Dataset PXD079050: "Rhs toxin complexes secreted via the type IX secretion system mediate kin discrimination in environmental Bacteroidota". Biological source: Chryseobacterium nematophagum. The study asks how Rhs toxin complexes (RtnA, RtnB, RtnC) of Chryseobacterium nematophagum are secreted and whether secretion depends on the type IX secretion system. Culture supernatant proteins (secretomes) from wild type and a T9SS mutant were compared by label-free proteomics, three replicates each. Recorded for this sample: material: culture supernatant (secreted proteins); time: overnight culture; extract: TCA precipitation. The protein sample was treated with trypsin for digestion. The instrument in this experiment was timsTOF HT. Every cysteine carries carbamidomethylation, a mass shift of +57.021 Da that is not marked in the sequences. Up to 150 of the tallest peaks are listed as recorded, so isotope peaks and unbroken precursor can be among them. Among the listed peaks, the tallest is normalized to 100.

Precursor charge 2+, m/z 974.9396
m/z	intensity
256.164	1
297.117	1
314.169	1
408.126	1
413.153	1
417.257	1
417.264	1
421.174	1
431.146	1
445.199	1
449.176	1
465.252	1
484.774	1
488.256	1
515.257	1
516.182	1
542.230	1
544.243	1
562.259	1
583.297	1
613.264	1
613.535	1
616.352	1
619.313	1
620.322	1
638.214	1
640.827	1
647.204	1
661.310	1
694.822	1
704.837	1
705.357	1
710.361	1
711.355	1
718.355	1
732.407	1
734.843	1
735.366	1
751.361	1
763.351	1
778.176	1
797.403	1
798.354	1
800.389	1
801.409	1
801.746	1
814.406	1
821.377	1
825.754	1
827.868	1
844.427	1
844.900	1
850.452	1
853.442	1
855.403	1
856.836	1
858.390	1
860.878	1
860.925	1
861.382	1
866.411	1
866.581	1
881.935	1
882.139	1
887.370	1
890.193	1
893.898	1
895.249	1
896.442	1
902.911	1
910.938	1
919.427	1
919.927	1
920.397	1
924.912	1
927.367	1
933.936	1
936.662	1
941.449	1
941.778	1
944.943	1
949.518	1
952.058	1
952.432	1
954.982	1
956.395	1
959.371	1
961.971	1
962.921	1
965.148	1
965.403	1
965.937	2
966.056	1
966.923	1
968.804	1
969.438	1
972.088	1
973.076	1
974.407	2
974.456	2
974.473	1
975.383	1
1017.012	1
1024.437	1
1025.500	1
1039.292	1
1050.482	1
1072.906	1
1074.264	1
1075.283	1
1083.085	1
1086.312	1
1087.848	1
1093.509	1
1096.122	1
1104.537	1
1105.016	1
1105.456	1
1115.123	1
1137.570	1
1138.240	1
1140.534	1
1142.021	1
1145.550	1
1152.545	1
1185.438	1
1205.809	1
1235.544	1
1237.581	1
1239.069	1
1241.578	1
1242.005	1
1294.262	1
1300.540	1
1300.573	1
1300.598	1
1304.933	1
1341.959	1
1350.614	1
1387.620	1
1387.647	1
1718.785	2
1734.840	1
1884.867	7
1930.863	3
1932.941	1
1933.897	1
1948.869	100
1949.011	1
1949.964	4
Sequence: TESMISM(ox)EEYLSDKNR
Probability correct: 0.55
Lower-ranked matches: n/a
Peaks accounted for:
m/z 417.257: y_3
m/z 619.313: y_5
m/z 732.407: y_6
m/z 1300.573: y_10
m/z 1387.620: y_11
m/z 1718.785: y_14
m/z 449.176: b_4
m/z 562.259: b_5
m/z 515.257: y_4-NH3
m/z 544.243: b_5-H2O
m/z 421.174: a_4
m/z 965.937: precursor-H2O++
m/z 1948.869: precursor
m/z 620.322: y_5 13C